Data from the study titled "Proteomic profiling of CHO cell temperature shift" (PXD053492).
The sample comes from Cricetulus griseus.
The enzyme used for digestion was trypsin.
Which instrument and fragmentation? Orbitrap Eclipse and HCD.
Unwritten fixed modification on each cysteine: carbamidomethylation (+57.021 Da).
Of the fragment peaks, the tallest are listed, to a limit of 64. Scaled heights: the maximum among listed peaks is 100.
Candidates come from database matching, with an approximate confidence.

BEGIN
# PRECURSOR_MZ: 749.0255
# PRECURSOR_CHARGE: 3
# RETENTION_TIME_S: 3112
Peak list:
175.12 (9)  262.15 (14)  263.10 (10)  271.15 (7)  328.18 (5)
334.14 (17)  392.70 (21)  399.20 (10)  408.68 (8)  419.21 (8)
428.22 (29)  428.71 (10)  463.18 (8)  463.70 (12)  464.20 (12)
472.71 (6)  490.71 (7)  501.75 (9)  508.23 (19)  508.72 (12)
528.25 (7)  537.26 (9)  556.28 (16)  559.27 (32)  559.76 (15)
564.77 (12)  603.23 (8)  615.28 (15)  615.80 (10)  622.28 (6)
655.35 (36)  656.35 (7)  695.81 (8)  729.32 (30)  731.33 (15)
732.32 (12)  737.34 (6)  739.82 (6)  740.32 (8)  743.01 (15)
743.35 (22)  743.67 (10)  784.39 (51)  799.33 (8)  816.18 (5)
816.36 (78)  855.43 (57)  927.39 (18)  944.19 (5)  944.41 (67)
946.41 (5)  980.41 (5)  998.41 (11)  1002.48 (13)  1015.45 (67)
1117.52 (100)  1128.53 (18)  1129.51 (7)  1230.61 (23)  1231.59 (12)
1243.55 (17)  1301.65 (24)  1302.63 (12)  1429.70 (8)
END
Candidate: RNPSTVEAFDLAQSNSEHSR
Assignment confidence: very high
Other candidates: none close
Mods: none
Elemental formula: C92H145N31O35
Share of listed intensity explained: 86%
Cleavages seen: 16 of 19
Neutral mass: 2244.055 Da
Order not fixed by the main ion series: R1-N2, P3-T5
Fragment ions: 175.12 (y1), 262.15 (y2), 399.20 (y3), 528.25 (y4), 615.28 (y5), 729.32 (y6), 816.36 (y7), 408.68 (y7^2), 944.41 (y8), 472.71 (y8^2), 1015.45 (y9), 508.23 (y9^2), 1128.53 (y10), 564.77 (y10^2), 1243.55 (y11), 622.28 (y11^2), 695.81 (y12^2), 731.33 (y13^2), 271.15 (b2), 556.28 (b5), 655.35 (b6), 328.18 (b6^2), 784.39 (b7), 392.70 (b7^2), 855.43 (b8), 428.22 (b8^2), 1002.48 (b9), 501.75 (b9^2), 1117.52 (b10), 559.27 (b10^2), 1230.61 (b11), 615.80 (b11^2), 1301.65 (b12), 1429.70 (b13), 799.33 (y7-NH3), 927.39 (y8-NH3), 463.70 (y8-H2O^2), 464.20 (y8-NH3^2), 998.41 (y9-NH3), 419.21 (b8-H2O^2), 743.01 (precursor-H2O^3), 743.35 (precursor-NH3^3), 263.10 (FD internal), 334.14 (AFD internal), 463.18 (EAFD internal)